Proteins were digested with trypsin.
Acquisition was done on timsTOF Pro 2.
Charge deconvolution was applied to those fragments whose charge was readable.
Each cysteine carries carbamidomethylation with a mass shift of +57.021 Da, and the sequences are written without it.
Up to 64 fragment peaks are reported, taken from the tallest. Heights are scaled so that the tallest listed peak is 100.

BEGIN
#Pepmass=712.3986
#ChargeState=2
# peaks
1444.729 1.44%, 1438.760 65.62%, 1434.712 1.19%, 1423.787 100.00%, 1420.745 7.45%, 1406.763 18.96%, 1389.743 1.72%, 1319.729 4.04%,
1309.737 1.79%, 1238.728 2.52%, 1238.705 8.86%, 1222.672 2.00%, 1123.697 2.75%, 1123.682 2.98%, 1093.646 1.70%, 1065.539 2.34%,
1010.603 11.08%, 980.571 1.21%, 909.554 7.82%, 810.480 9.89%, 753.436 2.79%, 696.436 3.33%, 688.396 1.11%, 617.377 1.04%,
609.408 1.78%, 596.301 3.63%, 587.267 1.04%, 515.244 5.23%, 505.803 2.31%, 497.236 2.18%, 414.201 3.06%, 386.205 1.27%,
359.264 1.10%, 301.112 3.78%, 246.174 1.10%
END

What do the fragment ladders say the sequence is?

Since the precursor at m/z 712.3986 has charge 2+, its neutral mass is 1422.783 Da.

y ladder (C-terminus first), start = water + proton (19.018):
y 359.264: +340.246 = unidentified residues
y 609.408: +250.144 = perhaps H + L/I (order unknown)
y 696.436: +87.028 = S
y 810.480: +114.044 = N
y 909.554: +99.074 = V
y 1010.603: +101.049 = T
y 1123.682: +113.079 = L/I
y 1238.705: +115.023 = D
y 1309.737: +71.032 = A
Final y -> MH+: 114.05 = N

We read the b series from the N-terminus, starting from a proton (1.007):
b 301.112: +300.105 = perhaps H + Y, or N + W (order unknown)
b 414.201: +113.089 = L/I
b 515.244: +101.043 = T
b 1065.539: +550.295 = unidentified residues
Gap from the last b ion to MH+ - H2O: 340.24 = unidentified residues

The steps fix NADLTVNS[250.144 Da][340.246 Da], where a mass stands for residues that they leave open. I and L are not distinguished.

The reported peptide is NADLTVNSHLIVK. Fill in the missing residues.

HL weighs 250.143, for the gap of 250.144.
IVK weighs 340.247, for the gap of 340.246.
Total: 1422.783 Da calculated, 1422.783 Da from the precursor.

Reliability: very strong, 99%
Assignments: y3 = 359.264; y5 = 609.408; y6 = 696.436; y7 = 810.480; y8 = 909.554; y9 = 1010.603; y9²⁺ = 505.803; y10 = 1123.682; y11 = 1238.705; y12 = 1309.737; b3 = 301.112; b4 = 414.201; b5 = 515.244; b10 = 1065.539; b5-H2O = 497.236; b6-H2O = 596.301; a4 = 386.205; p = 1423.787